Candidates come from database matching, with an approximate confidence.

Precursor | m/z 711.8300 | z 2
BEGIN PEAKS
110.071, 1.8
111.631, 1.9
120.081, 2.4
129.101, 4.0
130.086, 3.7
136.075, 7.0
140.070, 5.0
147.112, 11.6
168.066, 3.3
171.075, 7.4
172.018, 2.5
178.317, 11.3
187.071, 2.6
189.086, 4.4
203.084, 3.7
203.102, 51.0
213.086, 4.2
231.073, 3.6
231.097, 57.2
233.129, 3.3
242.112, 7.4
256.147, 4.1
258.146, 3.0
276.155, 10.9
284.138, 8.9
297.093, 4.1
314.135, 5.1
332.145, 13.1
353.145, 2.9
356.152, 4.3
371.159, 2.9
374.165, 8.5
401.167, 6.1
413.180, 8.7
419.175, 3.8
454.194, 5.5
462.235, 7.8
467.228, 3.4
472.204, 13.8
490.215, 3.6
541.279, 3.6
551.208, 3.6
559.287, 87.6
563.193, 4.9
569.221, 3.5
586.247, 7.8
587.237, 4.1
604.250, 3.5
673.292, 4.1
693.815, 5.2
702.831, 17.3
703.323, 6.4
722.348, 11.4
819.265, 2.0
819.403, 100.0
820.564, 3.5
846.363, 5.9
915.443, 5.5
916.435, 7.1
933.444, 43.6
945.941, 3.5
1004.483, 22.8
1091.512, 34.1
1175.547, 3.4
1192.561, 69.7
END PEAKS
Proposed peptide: TQ(+0.98)TSANPYPWEK
Estimated confidence: 98%
Other candidates: none found
PTMs: deamidation on Q2 | Precursor mass error: -0.6 ppm | Cleavages seen: 10 of 11 | Observed mass: 1421.645 Da | Residues the ladder does not order: T1-Q2
Fragment assignments: 819.403 -> y6; 559.287 -> y4; 1192.561 -> y10; 231.097 -> b2; 203.102 -> a2; 933.444 -> y7; 1091.512 -> y9; 1004.483 -> y8; 702.831 -> p-H2O^2; 472.204 -> b5-H2O; 332.145 -> b3; 147.112 -> y1; 722.348 -> y5; 276.155 -> y2; 284.138 -> internal PW; 413.180 -> internal PWE; 374.165 -> internal TSAN; 462.235 -> y3; 586.247 -> b6-H2O; 171.075 -> internal TS-H2O; 136.075 -> immonium Y; 703.323 -> p-NH3^2; 401.167 -> b4-H2O; 846.363 -> b8-H2O; 915.443 -> y7-H2O; 314.135 -> b3-H2O; 189.086 -> internal TS; 213.086 -> b2-H2O; 673.292 -> internal PYPWE; 587.237 -> b6-NH3; 129.101 -> y1-H2O; 419.175 -> b4; 130.086 -> y1-NH3; 490.215 -> b5; 541.279 -> y4-H2O; 604.250 -> b6; 467.228 -> y7^2; 1175.547 -> y10-NH3; 258.146 -> y2-H2O

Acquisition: The study's record names Yarrowia lipolytica and Rhodotorula toruloides. Conditions of this sample: strain: IFO0880; material: cells; method: label-free data-dependent acquisition, Orbitrap Fusion Lumos. The proteins were cleaved with trypsin. MS2 fragmentation method: HCD.